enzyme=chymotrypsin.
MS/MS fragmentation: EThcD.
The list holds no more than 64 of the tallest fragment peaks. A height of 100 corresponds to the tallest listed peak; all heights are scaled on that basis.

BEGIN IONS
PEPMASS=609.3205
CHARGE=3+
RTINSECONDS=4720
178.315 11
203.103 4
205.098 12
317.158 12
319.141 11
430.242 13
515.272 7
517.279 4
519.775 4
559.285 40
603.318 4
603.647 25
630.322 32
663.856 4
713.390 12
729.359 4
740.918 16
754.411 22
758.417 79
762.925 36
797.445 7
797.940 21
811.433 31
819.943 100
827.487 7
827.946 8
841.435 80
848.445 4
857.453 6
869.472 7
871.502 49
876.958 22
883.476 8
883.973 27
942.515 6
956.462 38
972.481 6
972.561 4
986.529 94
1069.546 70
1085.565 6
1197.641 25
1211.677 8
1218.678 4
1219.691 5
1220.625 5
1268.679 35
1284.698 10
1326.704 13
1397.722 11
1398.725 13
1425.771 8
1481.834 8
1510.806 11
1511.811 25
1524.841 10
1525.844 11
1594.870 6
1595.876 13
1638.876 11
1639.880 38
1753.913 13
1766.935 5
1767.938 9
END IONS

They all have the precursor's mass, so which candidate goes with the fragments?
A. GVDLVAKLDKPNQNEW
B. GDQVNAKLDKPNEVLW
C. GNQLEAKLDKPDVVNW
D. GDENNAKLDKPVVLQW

Choice C, GNQLEAKLDKPDVVNW. Tally of matched b, y, c and z ions: 5 for A, 8 for B, 35 for C and 9 for D.

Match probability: 99%
Labelled peaks: 205.098 = y(1); 319.141 = y(2); 517.279 = y(4); 729.359 = y(6); 857.453 = y(7); 972.481 = y(8); 1085.565 = y(9); 1284.698 = y(11); 827.946 = y(14)++; 841.435 = z(7); 956.462 = z(8); 1069.546 = z(9); 1197.641 = z(10); 1268.679 = z(11); 1397.722 = z(12); 1510.806 = z(13); 876.958 = z(15)++; 754.411 = b(14)++; 811.433 = b(15)++; 317.158 = c(3); 430.242 = c(4); 559.285 = c(5); 630.322 = c(6); 758.417 = c(7); 871.502 = c(8); 986.529 = c(9); 1211.677 = c(11); 1326.704 = c(12); 663.856 = c(12)++; 1425.771 = c(13); 713.390 = c(13)++; 1524.841 = c(14); 762.925 = c(14)++; 1638.876 = c(15); 819.943 = c(15)++; 1398.725 = z(12)+H; 1511.811 = z(13)+H; 1639.880 = z(14)+H; 1753.913 = z(15)+H; 603.318 = prec-H2O+++; 603.647 = prec-NH3+++; 1525.844 = c(14) isotope